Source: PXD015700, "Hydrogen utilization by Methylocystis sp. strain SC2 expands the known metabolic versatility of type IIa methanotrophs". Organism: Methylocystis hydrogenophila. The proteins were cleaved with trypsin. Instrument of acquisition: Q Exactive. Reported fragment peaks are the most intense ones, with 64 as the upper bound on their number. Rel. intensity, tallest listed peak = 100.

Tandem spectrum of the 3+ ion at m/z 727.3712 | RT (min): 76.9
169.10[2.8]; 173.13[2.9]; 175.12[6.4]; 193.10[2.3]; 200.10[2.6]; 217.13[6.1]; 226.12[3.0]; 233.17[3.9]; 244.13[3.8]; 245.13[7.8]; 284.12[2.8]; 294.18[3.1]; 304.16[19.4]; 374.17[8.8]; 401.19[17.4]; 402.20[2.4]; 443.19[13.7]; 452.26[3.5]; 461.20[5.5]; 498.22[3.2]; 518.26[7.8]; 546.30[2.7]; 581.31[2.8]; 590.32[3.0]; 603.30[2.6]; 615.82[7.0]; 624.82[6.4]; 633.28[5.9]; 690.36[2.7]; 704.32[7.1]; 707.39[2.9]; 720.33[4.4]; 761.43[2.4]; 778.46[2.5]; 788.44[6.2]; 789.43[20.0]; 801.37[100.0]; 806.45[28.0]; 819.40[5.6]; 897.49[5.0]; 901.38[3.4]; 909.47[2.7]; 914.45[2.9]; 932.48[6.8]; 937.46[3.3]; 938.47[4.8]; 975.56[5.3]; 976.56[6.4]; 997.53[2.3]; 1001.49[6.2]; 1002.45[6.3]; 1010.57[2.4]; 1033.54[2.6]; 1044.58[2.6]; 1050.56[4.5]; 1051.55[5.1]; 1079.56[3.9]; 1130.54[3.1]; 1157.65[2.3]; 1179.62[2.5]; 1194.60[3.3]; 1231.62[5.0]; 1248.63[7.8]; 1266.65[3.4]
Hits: {"QALLHSGVPFESIPADVDER": "very high, 99%"}
Modified residues: none | Elemental formula: C96H150N26O32 | Precursor mass error: +0.4 ppm | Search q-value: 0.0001 | From protein: Nucleoside triphosphate pyrophosphatase (EHO51_14615, A0A3G8M8N8) | Precursor neutral mass: 2179.092 Da | Stretches of unproven order: Q1-A2, L3-G7, V17-D18
Ion assignments: 169.10 -> PA internal, 175.12 -> y1, 200.10 -> b2, 217.13 -> PF-28 internal, 226.12 -> SGV-18 internal, 244.13 -> SGV internal, 245.13 -> PF internal, 284.12 -> PAD internal, 304.16 -> y2, 374.17 -> PFE internal, 401.19 -> y7(2+), 452.26 -> b9(2+), 461.20 -> PFES internal, 498.22 -> PADVD internal, 518.26 -> y4, 546.30 -> b5-17, 581.31 -> b11-18(2+), 590.32 -> b11(2+), 624.82 -> b12-18(2+), 633.28 -> y5, 704.32 -> y6, 707.39 -> b7, 778.46 -> a8, 788.44 -> b8-18, 789.43 -> b8-17, 801.37 -> y7, 806.45 -> b8, 914.45 -> y8, 1001.49 -> y9, 1033.54 -> b10-17, 1130.54 -> y10, 1179.62 -> b11, 1248.63 -> b12-18, 1266.65 -> b12